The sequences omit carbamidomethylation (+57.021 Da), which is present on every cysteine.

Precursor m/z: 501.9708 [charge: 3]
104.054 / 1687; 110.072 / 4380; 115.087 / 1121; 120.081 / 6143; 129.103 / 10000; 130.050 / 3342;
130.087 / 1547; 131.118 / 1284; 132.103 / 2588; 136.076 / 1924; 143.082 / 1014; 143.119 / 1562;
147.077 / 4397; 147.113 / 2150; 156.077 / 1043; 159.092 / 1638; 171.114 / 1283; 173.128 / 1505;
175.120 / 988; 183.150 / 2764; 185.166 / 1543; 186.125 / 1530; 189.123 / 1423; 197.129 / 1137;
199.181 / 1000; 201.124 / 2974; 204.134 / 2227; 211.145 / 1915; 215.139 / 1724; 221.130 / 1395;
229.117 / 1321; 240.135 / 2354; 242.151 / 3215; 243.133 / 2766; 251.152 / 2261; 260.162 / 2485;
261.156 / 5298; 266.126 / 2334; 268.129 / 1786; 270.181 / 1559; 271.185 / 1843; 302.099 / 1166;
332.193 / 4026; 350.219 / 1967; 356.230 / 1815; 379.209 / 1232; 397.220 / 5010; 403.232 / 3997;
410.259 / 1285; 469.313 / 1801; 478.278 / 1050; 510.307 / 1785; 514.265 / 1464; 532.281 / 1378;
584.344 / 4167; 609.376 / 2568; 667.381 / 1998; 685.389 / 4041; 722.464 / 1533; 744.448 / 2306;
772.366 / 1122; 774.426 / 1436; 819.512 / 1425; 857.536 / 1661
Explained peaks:
- y1, 132.10
- y2, 260.16
- y3, 397.22
- y4, 510.31
- y5, 609.38
- y6, 722.46
- y7, 819.51
- y7++, 410.26
- b4, 356.23
- b5, 469.31
- b6, 584.34
- b7, 685.39
- y2-H2O, 242.15
- y2-NH3, 243.13
- y3-H2O, 379.21
- b3-NH3, 240.14
- b7-H2O, 667.38
- internal-GVI, 270.18
- internal-VIH, 350.22
- internal-VIHQ, 478.28
- imm(H), 110.07
Peptide call: KAGVIDTPLVIHQL
Match probability: 0.99
Close rivals: none
Modifications: none
Formula: C69H118N18O19
Precursor mass error: +5.6 ppm
Bond coverage: 10 of 13
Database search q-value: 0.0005
Taxon: Nematostella vectensis
Peptide ends: one end was not made by the enzyme
Order taken from the database: K1-V4

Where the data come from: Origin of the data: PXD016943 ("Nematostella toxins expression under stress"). This one is from Nematostella vectensis. Sample details: material: whole polyps (3 females pooled); strain: North Carolina population; treatment: control (20 °C, normal conditions). Protease used: trypsin. Fragmentation was carried out by HCD, with Q Exactive as the instrument.